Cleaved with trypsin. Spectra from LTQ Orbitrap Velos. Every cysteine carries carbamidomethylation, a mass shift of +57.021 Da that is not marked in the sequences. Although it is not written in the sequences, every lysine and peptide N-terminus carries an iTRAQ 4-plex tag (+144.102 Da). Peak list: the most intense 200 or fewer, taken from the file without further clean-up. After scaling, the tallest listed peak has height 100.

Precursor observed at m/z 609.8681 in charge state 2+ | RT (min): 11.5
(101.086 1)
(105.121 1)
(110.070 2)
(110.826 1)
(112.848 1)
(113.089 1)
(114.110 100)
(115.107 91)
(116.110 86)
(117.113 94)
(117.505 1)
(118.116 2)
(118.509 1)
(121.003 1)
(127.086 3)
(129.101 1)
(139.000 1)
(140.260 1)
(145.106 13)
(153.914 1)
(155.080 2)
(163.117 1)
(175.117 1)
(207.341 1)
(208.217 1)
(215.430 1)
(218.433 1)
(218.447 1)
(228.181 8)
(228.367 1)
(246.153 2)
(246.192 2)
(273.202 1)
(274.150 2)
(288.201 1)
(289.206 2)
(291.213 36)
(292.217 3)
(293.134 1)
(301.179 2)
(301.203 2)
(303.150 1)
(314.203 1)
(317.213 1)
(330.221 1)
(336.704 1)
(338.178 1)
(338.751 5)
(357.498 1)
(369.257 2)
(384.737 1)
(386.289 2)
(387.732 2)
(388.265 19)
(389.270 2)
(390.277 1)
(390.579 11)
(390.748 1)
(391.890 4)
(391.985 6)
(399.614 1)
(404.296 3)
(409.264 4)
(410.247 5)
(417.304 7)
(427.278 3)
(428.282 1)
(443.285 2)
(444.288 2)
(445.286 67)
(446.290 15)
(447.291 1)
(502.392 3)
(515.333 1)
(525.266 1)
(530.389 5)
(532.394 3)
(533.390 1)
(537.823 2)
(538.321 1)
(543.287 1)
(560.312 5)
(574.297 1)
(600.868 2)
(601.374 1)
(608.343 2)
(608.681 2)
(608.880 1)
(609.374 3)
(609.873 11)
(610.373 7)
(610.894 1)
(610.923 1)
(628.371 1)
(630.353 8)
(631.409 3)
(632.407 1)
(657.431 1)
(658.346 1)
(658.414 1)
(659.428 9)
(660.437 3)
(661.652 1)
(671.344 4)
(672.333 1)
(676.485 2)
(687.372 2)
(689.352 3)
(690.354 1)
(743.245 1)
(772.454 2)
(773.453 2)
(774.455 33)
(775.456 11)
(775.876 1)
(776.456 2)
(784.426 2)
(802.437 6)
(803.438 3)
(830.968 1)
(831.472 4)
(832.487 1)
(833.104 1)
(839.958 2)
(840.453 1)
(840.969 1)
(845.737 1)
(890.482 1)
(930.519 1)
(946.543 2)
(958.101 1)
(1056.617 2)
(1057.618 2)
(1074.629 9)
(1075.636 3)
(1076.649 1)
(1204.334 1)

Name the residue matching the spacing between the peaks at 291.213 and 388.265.
The interval measures 97.052 and matches proline (P), residue mass 97.053.

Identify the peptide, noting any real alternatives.
  KLEDGPK	0.99

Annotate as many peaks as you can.
291.21,y1
388.27,y2
445.29,y3
560.31,y4
689.35,y5
802.44,y6
417.30,b1
530.39,b2
659.43,b3
774.46,b4
387.73,b4++
831.47,b5
273.20,y1-H2O
427.28,y3-H2O
543.29,y4-NH3
671.34,y5-H2O
672.33,y5-NH3
784.43,y6-H2O
502.39,a2
600.87,precursor-H2O++
609.87,precursor++
127.09,internal-GP-CO
155.08,internal-GP
145.11,intact tag
114.11,tag reporter
115.11,tag reporter
116.11,tag reporter
117.11,tag reporter
118.12,tag reporter M+1
292.22,y1 M+1
389.27,y2 M+1
390.28,y2 M+2
428.28,y3-H2O M+1
446.29,y3 M+1
447.29,y3 M+2
601.37,precursor-H2O++ M+1
610.37,precursor++ M+1
660.44,b3 M+1
690.35,y5 M+1
775.46,b4 M+1
776.46,b4 M+2
803.44,y6 M+1
832.49,b5 M+1

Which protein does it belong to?
Elongation factor 1-alpha 1 (EEF1A1, P68104), residues 386 to 392; the same sequence is also encoded elsewhere (other genes: 1).

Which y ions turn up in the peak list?
y1, y2, y3, y4, y5 and y6.

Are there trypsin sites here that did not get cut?
1: after K1.

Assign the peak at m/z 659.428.
The signal at m/z 659.428 corresponds to b3, namely the first 3 residues (KLE), charge 1+.